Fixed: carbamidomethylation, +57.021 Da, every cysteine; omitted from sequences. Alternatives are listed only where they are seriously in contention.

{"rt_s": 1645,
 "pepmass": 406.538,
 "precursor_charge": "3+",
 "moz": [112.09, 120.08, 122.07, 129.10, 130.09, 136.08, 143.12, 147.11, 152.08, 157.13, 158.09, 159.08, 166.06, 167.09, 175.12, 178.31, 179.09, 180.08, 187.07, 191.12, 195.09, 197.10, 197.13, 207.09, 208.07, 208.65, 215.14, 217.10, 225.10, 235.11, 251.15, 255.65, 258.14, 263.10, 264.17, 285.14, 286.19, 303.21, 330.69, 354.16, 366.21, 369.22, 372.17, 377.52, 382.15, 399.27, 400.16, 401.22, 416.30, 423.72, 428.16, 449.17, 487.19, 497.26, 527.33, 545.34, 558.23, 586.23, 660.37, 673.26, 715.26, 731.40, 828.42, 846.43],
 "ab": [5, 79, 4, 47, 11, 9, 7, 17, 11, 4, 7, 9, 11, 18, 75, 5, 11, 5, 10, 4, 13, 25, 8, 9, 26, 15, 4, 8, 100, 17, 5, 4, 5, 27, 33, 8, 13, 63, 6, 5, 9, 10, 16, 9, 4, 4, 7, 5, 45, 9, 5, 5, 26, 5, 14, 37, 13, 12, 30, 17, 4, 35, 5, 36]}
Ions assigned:
  225.10 b2+
  120.08 F immonium
  175.12 y1+
  303.21 y2+
  416.30 y3+
  545.34 y4+
  846.43 y7+
  731.40 y6+
  264.17 y4-H2O++
  660.37 y5+
  263.10 FD internal
  487.19 b4+
  197.10 a2+
  673.26 b6+
  235.11 FD-CO internal
  372.17 b3+
  208.65 y3++
  527.33 y4-H2O+
  286.19 y2-NH3+
  558.23 b5+
  187.07 DA internal
  377.52 y9+++
  207.09 b2-H2O+
  159.08 DA-CO internal
  423.72 y7++
  366.21 y6++
  285.14 HF internal
  400.16 HFD internal
  158.09 y1-NH3+
  330.69 y5++
  354.16 b3-H2O+
  828.42 y7-H2O+
  497.26 y8++
  449.17 FDAD internal
  112.09 R-NH3 immonium
  399.27 y3-NH3+
Putative peptide: SHFDADEIKR [99%]
Formula: C52H80N16O18 | Intensity explained: 75% | Backbone bonds with an ion: 9 of 9 | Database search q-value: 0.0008 | Source protein: Calcineurin subunit B type 1 (PPP3R1, A0A6J2FA25) | Protein's organism: Zalophus californianus | Measured neutral mass: 1216.592 Da | Residues the ladder does not order: none

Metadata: The sample was prepared from Zalophus californianus. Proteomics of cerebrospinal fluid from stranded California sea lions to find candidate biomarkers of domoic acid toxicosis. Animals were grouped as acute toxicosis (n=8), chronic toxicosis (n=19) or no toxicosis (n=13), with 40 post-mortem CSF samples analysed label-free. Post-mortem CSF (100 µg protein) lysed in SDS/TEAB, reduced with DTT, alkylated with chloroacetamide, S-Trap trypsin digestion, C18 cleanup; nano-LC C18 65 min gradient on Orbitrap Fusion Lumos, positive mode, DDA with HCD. Protease: trypsin. MS/MS acquired on Orbitrap Fusion Lumos.